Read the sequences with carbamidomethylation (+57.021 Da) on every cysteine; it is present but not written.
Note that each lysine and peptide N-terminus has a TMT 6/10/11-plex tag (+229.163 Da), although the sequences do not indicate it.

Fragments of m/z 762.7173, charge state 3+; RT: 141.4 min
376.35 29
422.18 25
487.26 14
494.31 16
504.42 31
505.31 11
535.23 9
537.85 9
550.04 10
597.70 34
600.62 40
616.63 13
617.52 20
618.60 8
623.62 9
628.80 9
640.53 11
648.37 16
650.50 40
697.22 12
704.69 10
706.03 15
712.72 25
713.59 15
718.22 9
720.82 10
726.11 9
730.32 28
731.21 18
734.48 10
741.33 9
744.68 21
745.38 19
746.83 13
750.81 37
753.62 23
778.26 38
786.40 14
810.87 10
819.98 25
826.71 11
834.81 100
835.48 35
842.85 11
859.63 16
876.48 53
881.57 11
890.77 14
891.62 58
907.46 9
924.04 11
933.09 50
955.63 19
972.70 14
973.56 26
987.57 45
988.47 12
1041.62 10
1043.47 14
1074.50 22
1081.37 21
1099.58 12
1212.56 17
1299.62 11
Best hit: M[+15.9949]LMEDFSLSPEIILSCR - fair, 65% or MLM[+15.9949]EDFSLSPEIILSCR - speculative, 35%
From protein: Golgi apparatus protein 1 (GLG1, Q92896) | Organism: Homo sapiens
Peaks accounted for, taking the likeliest candidate: y3 422.18; y8^2 494.31; y4 535.23; y9^2 537.85; b8-H2O^2 597.70; y5 648.37; b9^2 650.50; b12^2 819.98; b13^2 876.48; b14^2 933.09; y16^2 955.63; y8 987.57; y8 isotope 988.47; y9 1074.50; b7 1099.58; b8 1212.56; b9 1299.62

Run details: organism=Homo sapiens. Proteins were digested with trypsin. Measured on Orbitrap Fusion Lumos (CID). Fragments were measured at unit resolution, so match them within 0.5 m/z.